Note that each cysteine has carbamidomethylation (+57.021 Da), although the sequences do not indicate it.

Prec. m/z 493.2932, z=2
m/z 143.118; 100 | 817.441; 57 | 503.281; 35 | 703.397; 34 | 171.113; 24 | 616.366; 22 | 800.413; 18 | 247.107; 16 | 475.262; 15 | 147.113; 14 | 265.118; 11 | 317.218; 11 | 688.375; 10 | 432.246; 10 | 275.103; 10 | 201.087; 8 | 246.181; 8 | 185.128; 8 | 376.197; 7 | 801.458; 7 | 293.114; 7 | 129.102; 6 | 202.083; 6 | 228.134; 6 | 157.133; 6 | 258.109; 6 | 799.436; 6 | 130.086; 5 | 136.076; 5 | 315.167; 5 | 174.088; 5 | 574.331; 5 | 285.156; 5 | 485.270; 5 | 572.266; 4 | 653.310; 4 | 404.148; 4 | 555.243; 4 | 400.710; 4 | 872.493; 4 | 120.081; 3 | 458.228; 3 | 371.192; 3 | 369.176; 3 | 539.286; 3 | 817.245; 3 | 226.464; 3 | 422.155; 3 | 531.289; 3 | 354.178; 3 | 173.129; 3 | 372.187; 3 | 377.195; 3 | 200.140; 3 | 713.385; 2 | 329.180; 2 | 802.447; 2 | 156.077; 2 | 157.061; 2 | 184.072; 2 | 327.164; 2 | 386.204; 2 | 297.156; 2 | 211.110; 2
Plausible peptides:
#1 LALNVVGSGR - very likely, 90%
Modifications: none
Molecular formula: C42H76N14O13
Calculated monoisotopic mass: 984.5716 Da
Share of listed intensity explained: 11%
Cleavages seen: 6 of 9
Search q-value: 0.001
Measured neutral mass: 984.572 Da
What each peak is: y(4) (376.20); y(5) (475.26); y(6) (574.33); y(7) (688.38); y(8) (801.46); y(9) (872.49); b(2) (185.13); a(2) (157.13)
Looks chimeric with: GLNSLADAVK (2+), giving y(1) (147.11); b(2) (171.11); y(2) (246.18); b(3) (285.16); y(3) (317.22); b(4) (372.19); y(4) (432.25); b(5) (485.27); y(5) (503.28); y(6) (616.37); y(7) (703.40); y(8) (817.44)

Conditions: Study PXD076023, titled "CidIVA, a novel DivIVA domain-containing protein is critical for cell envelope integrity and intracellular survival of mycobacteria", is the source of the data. Sample details: organism: Mycobacterium smegmatis; material: cell lysate immunoprecipitate; treatment: anti-FLAG pull-down; time: 12 h growth. The sample was digested using trypsin. MS/MS on orbitrap, fragmentation by HCD.